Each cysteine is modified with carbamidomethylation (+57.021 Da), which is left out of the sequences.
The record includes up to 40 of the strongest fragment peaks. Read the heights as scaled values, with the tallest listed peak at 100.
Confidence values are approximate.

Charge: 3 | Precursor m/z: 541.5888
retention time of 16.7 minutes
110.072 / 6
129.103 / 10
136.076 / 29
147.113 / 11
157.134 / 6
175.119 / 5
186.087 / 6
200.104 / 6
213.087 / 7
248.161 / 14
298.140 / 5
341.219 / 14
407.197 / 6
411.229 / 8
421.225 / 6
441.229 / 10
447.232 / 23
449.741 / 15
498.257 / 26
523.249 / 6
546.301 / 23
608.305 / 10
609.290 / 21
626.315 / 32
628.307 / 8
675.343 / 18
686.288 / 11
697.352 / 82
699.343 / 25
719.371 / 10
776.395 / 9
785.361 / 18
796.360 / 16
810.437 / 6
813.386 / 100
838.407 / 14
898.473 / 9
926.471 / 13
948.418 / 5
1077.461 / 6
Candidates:
1. GSQHEFVYEVNTGR: high, 90%
PTMs: none
Elemental formula: C70H103N21O24
Theoretical neutral mass: 1621.7485 Da
Source protein: MSHA pilin protein MshB (VC_0408, Q9KUV4)
Taxon: Vibrio cholerae
Peak assignments: 175.119 (y1+), 447.232 (y4+), 546.301 (y5+), 675.343 (y6+), 838.407 (y7+), 686.288 (b6+), 785.361 (b7+), 948.418 (b8+), 1077.461 (b9+), 110.072 (immonium H), 136.076 (immonium Y)
Likely co-fragmented peptide: ANERIDNIAQSYTK, 3+, precursor 541.61. Ions: 147.113 (y1+), 186.087 (b2+), 248.161 (y2+), 498.257 (y4+), 626.315 (y5+), 697.352 (y6+), 699.343 (b6+), 810.437 (y7+), 813.386 (b7+), 926.471 (b8+)

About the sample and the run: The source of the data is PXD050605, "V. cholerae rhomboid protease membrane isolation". Sample from Vibrio cholerae O1 biovar El Tor str. N16961. The sample: strain: N16961; material: membrane fraction; fraction: gel band 10. Protease: trypsin. The data come from Orbitrap Fusion Lumos.